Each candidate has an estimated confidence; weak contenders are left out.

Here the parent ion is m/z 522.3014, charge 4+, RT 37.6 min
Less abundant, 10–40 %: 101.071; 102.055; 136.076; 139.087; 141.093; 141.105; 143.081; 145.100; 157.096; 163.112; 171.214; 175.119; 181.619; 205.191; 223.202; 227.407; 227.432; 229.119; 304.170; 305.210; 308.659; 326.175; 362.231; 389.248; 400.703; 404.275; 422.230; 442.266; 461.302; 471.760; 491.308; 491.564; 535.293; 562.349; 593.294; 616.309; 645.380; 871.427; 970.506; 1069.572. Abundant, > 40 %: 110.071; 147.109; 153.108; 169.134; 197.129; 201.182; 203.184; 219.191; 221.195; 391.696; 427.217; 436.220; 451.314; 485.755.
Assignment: [iTRAQ8plex]-HC[Propionamide]PSAVVPVELQK[iTRAQ8plex]
Estimated confidence: 90%
Chemical formula: C79[13C]14H156N24[15N]2O25S | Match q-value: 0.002
Peak identities: 451.31 is y1 | 442.27 is b1 | 616.31 is b2 | 308.66 is b2^2 | 400.70 is b4^2 | 871.43 is b5 | 436.22 is b5^2 | 970.51 is b6 | 485.76 is b6^2 | 1069.57 is b7 | 535.29 is b7^2 | 562.35 is y2-NH3 | 391.70 is b4-H2O^2 | 427.22 is b5-H2O^2 | 101.07 is Q immonium | 102.06 is E immonium | 110.07 is H immonium | 305.21 is cleaved tag

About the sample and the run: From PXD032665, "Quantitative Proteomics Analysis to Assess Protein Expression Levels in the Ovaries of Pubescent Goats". The specimen is from Capra hircus. The protein sample was treated with trypsin for digestion. Note that the instrument was Q Exactive HF.